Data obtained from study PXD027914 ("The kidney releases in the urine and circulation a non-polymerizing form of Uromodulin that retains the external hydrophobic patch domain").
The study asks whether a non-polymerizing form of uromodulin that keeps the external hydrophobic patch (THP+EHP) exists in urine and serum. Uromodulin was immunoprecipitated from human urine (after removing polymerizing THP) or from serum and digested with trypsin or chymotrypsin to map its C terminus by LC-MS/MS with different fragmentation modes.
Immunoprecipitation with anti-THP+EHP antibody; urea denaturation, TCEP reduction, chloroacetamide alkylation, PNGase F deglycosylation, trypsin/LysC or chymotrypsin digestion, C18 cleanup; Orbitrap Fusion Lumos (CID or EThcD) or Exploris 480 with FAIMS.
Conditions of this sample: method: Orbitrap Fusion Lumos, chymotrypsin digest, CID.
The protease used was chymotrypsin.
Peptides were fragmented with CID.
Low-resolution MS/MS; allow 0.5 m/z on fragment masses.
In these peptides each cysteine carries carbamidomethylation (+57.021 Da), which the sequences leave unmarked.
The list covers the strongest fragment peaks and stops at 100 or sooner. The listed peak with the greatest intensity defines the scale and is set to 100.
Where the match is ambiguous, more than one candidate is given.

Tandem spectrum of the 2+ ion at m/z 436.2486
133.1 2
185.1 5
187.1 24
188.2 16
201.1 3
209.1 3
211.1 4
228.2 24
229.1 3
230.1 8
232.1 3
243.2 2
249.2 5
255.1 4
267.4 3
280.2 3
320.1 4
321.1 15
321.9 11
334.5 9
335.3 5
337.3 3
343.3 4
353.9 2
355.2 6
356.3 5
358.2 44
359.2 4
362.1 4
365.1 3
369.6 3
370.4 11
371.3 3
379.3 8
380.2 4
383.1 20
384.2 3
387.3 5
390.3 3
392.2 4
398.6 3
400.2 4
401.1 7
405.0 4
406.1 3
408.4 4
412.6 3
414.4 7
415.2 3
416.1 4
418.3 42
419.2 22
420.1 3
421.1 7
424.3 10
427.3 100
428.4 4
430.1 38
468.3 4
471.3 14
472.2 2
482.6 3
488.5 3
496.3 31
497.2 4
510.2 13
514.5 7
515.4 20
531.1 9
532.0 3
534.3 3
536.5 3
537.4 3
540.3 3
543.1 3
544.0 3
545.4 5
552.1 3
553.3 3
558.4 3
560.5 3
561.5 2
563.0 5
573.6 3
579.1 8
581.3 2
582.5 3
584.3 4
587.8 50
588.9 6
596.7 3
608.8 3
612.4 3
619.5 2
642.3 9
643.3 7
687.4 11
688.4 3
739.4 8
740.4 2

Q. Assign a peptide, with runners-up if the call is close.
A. EGTLLKPN, 99%

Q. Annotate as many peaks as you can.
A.
y1	133.1
b2	187.1
y2	230.1
y3	358.2
y3 iso1	359.2
b7²⁺	370.4
b4-H2O	383.1
b4-H2O iso1	384.2
b4	401.1
prec-H2O²⁺	427.3
y4	471.3
y4 iso1	472.2
b5-H2O	496.3
b5-H2O iso1	497.2
b6	642.3
b7	739.4
b7 iso1	740.4